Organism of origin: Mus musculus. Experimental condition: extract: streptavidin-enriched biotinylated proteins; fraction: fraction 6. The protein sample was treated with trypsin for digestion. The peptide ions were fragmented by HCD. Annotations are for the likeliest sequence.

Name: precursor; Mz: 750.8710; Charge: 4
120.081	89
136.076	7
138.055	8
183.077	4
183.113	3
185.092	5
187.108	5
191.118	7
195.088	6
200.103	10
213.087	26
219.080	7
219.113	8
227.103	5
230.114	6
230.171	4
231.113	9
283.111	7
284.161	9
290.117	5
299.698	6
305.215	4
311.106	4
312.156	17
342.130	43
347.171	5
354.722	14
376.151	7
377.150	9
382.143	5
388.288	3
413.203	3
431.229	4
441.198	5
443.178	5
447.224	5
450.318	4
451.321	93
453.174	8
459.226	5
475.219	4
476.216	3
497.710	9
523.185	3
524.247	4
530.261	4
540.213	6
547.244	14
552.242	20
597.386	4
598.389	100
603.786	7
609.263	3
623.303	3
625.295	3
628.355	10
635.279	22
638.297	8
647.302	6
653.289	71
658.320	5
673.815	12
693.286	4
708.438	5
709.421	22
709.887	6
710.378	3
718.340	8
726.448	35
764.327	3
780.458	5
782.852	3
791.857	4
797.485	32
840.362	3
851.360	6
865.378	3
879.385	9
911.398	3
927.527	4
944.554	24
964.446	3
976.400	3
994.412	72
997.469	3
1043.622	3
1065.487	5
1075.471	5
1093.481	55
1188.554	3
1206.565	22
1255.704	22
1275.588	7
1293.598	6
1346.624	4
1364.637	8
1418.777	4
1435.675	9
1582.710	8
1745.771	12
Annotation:
451.321  y1 +K(tmtpro)
598.389  y2 +F
299.698  y2^2+
726.448  y3 +Q
797.485  y4 +A
944.554  y5 +F
1043.622  y6 +V
1255.704  y8 +PD
628.355  y8^2+
1418.777  y9 +Y
709.887  y9^2+
195.088  b2 +HG
453.174  b4 +EE
552.242  b5 +V
653.289  b6 +T
879.385  b8 +PE
994.412  b9 +D
497.710  b9^2+
1093.481  b10 +V
547.244  b10^2+
1206.565  b11 +L
603.786  b11^2+
1293.598  b12 +S
647.302  b12^2+
1364.637  b13 +A
1435.675  b14 +A
718.340  b14^2+
1582.710  b15 +M(ox)
791.857  b15^2+
1745.771  b16 +Y
1275.588  b23^2+
708.438  y3-H2O
709.421  y3-NH3
780.458  y4-NH3
927.527  y5-NH3
635.279  b6-H2O
976.400  b9-H2O
1075.471  b10-H2O
1188.554  b11-H2O
638.297  b12-H2O^2+
1346.624  b13-H2O
673.815  b13-H2O^2+
782.852  b15-H2O^2+
524.247  a5
625.295  a6
1065.487  a10
185.092  int PD-CO
191.118  int FA-CO
200.103  int AQ
213.087  int PD
219.080  int AM(ox)
219.113  int FA
227.103  int PE
230.114  int SAA
283.111  int M(ox)Y-CO
290.117  int AAM(ox)
311.106  int M(ox)Y
312.156  int PDV
342.130  int PED
347.171  int FAQ
376.151  int YPD
377.150  int SAAM(ox)
382.143  int AM(ox)Y
441.198  int PEDV
443.178  int TPED
459.226  int PDVF
475.219  int YPDV
523.185  int M(ox)YPD
530.261  int PDVFA
658.320  int PDVFAQ
120.081  imm. F
136.076  imm. Y
305.215  tag ion
Candidate sequences: {"HGEEVTPEDVLSAAM(ox)YPDVFAQFK(tmtpro)": 0.99}
Formula: C129[13C]7H203N29[15N]2O43S
Calculated monoisotopic mass: 2999.4547 Da
Precursor mass error: +0.1 ppm
Share of listed intensity explained: 90%
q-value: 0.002
Measured neutral mass: 2999.455 Da